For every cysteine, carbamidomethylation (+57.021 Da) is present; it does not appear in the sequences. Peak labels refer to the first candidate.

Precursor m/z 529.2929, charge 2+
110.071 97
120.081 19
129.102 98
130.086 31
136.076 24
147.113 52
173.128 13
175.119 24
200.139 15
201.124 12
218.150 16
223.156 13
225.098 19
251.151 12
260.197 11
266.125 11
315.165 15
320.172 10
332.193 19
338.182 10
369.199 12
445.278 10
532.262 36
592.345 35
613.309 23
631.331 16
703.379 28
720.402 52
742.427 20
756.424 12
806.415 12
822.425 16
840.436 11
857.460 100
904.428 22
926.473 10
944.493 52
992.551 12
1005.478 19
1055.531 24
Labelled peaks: [(147.113, "y1+"), (218.150, "y2+"), (332.193, "y3+"), (445.278, "y4+"), (592.345, "y5+"), (720.402, "y6+"), (857.460, "y7+"), (944.493, "y8+"), (201.124, "b2+"), (338.182, "b3+"), (613.309, "b5+"), (840.436, "b7+"), (129.102, "y1-H2O+"), (130.086, "y1-NH3+"), (200.139, "y2-H2O+"), (315.165, "y3-NH3+"), (703.379, "y6-NH3+"), (320.172, "b3-H2O+"), (822.425, "b7-H2O+"), (173.128, "a2+"), (225.098, "internal SH"), (266.125, "internal HQ"), (110.071, "Imm-H"), (120.081, "Imm-F")]
Suggested sequence: LSHQFINAK (confidence 0.99)
Modified residues: none
Elemental formula: C48H76N14O13
Error: -0.4 ppm
Neutral mass: 1056.571 Da
Cleavage: one end was not made by the enzyme

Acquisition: Protease: trypsin. Instrument: Orbitrap Exploris 480.